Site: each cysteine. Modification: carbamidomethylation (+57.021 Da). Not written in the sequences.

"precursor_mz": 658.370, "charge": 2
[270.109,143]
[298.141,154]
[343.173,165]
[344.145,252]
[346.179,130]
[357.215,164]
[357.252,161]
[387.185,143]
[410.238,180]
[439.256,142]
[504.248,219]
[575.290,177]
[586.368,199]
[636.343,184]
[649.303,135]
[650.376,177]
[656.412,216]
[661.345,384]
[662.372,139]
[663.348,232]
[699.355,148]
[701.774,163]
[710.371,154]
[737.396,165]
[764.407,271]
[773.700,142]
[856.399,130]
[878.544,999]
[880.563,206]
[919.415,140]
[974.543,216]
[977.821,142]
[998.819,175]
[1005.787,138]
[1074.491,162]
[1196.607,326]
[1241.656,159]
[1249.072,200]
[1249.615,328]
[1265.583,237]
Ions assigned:
636.343 y6
764.407 y7 +Q
974.543 y9 +PI
439.256 b4
Leading candidate: IDLPIQAFATAR, probable, 90%
Modified residues: none | Backbone bonds with an ion: 4 of 11 | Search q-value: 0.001 | Measured neutral mass: 1314.725 Da

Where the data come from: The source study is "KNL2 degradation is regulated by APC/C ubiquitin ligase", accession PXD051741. Species of origin: Arabidopsis thaliana. Sample conditions: extract: IgG bead affinity purification, in-gel tryptic digest. Protein cleavage by trypsin. The experiment used maXis as its mass spectrometer.